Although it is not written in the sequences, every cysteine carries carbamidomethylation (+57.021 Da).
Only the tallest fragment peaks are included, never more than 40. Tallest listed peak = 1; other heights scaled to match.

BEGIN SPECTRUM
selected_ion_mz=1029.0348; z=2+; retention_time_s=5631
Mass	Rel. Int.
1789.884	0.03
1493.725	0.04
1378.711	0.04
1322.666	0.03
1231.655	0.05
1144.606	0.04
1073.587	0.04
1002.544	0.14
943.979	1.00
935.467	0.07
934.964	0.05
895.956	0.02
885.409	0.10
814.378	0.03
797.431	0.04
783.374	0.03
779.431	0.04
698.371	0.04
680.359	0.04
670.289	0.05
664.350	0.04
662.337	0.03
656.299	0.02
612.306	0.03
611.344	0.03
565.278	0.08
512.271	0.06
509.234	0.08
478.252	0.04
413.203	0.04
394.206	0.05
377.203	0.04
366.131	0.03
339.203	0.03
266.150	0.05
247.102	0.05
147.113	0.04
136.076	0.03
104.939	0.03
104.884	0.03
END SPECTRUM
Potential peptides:
1. GLPPAQDFSAAPIQVSTTEK | 0.99
Calculated mass: 2056.0477 Da | Precursor mass error: +3.6 ppm | Matched intensity: 72% | Stretches of unproven order: G1-L2, P4-Q6, P12-Q14, T18-E19
Assignments: 943.98 -> y18^2, 1002.54 -> y9, 565.28 -> y5, 509.23 -> internal PPAQD, 935.47 -> y18-NH3^2, 394.21 -> internal PPAQ, 1231.66 -> y12, 934.96 -> y18-H2O^2, 266.15 -> internal PPA, 1144.61 -> y11, 664.35 -> y6, 1378.71 -> y13, 1073.59 -> y10, 1493.73 -> y14, 377.20 -> y3, 478.25 -> y4, 147.11 -> y1, 1789.88 -> y17, 339.20 -> internal PIQ, 656.30 -> internal PPAQDF

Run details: Digest: trypsin. Fragmentation: HCD.